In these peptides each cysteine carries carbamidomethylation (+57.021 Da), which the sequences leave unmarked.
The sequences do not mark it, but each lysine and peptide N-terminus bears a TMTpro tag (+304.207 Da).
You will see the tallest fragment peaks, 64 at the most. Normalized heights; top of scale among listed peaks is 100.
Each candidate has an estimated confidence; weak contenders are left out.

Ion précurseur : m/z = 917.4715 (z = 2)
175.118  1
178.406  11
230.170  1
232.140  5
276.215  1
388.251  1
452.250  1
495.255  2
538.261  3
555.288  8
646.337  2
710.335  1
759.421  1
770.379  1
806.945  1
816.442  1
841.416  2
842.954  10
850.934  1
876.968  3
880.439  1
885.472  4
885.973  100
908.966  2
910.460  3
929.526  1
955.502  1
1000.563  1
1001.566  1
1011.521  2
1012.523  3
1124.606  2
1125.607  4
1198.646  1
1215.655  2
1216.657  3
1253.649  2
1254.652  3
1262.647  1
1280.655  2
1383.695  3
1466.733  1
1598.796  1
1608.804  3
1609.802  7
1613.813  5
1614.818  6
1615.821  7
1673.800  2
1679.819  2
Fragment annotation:
175.118 → y1
232.140 → y2
555.288 → y5
770.379 → y7
841.416 → y8
1011.521 → y10
1124.606 → y11
1253.649 → y12
452.250 → b1
710.335 → b3
880.439 → b5
538.261 → y5-NH3
646.337 → b3-CH4SO
759.421 → b4-CH4SO
816.442 → b5-CH4SO
929.526 → b6-CH4SO
1000.563 → b7-CH4SO
1215.655 → b9-CH4SO
885.472 → prec-CH4SO++
1001.566 → b7-CH4SO 13C
1216.657 → b9-CH4SO 13C
Top candidate: M(ox)EELGLASQPPEGR 90%
Formula: C71[13C]7H129N19[15N]2O27S
Theoretical neutral mass: 1832.9263 Da
Mass error: +1.2 ppm
Intensity explained: 20%
Taxon: Homo sapiens
Neutral mass: 1832.928 Da
Order not fixed by the main ion series: S8-Q9, P10-E12

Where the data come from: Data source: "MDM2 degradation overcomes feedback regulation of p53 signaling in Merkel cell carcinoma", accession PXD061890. The sample was sourced from Homo sapiens. Proteolysis was carried out with trypsin. MS instrument: Orbitrap Fusion Lumos | fragmentation: HCD.